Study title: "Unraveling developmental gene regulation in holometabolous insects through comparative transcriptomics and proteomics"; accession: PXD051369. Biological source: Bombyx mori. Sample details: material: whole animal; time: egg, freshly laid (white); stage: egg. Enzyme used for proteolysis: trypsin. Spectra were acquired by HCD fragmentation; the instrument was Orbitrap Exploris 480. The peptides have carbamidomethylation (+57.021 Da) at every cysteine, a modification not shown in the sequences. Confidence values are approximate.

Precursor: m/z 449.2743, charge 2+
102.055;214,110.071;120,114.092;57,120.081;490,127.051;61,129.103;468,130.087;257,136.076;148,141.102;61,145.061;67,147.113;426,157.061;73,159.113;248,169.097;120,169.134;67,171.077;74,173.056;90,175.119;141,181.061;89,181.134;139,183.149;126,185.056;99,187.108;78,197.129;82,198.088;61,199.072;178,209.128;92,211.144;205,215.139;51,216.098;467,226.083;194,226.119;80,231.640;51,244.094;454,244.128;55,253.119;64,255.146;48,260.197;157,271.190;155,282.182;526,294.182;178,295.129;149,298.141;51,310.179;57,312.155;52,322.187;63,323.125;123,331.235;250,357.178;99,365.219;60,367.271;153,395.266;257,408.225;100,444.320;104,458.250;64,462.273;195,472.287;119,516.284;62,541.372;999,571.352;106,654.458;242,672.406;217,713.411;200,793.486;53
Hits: {"NELPLALK": "secure"}
Molecular formula: C41H72N10O12; Matched intensity: 50%; Cleavages seen: 6 of 7; From protein: Probable ATP-dependent RNA helicase spindle-E (A0A8R2C579); Order not shown by the fragments: N1-E2
Matched peaks:
147.113 y1
260.197 y2
331.235 y3
444.320 y4
541.372 y5
271.190 y5++
654.458 y6
244.094 b2
357.178 b3
129.103 y1-H2O
130.087 y1-NH3
226.083 b2-H2O
216.098 a2
282.182 PLA internal
395.266 LPLA internal
102.055 immonium E